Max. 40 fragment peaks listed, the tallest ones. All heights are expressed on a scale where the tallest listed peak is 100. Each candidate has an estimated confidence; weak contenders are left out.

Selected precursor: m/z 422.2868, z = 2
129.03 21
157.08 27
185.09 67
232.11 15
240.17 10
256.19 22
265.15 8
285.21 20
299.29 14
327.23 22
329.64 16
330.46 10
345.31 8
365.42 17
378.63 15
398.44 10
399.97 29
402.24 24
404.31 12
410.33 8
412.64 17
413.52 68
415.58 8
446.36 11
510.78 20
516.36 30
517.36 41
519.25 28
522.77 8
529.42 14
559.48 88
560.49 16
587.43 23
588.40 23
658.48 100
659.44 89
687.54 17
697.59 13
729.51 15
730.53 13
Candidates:
* [Carbamidomethyl]-VKIVTVK - 0.75
* VK[Carbamidomethyl]IVTVK - 0.05
Protein match: Phosphoglucomutase-1 (Pgm1, Q9D0F9) | Position in protein: 2-8 | Observed mass: 842.559 Da
Fragment annotation, assuming the first: 129.03 -> a1 or y1-18 | 157.08 -> b1 | 285.21 -> b2 | 398.44 -> b3 | 413.52 -> p-18^2 | 446.36 -> y4 | 559.48 -> y5 | 560.49 -> y5 13C | 687.54 -> y6 | 697.59 -> b6

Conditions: In terms of species, the sample is from Mus musculus. Enzymatic digestion was performed using trypsin. Fragment spectra were generated by CID and measured on LTQ Orbitrap Elite. Fragment masses are of low resolution, good to about 0.5 m/z.